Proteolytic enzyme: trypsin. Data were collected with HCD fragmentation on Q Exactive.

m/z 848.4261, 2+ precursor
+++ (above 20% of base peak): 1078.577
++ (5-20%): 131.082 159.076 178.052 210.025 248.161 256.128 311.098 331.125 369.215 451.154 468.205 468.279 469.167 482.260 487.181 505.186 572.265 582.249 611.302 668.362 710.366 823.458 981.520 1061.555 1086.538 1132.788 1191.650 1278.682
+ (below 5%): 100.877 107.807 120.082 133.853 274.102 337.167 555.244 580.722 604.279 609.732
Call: SADGSSLPSALVEAYTK (99%)
Molecular formula: C73H118N18O28
Theoretical neutral mass: 1694.8363 Da
Intensity explained: 66%
Bonds covered: 12 of 16
Measured neutral mass: 1694.838 Da
Order not fixed by the main ion series: S1-A2, S9-A10, A14-Y15, T16-K17
Fragment matches: 131.082 is a2, 159.076 is b2, 248.161 is y2, 256.128 is int. PSA, 274.102 is b3, 331.125 is b4, 369.215 is int. LPSA, 468.279 is int. PSALV, 482.260 is y4, 487.181 is b6-18, 505.186 is b6, 611.302 is y5, 710.366 is y6, 823.458 is y7, 981.520 is y9, 1061.555 is y10-17, 1078.577 is y10, 1191.650 is y11, 1278.682 is y12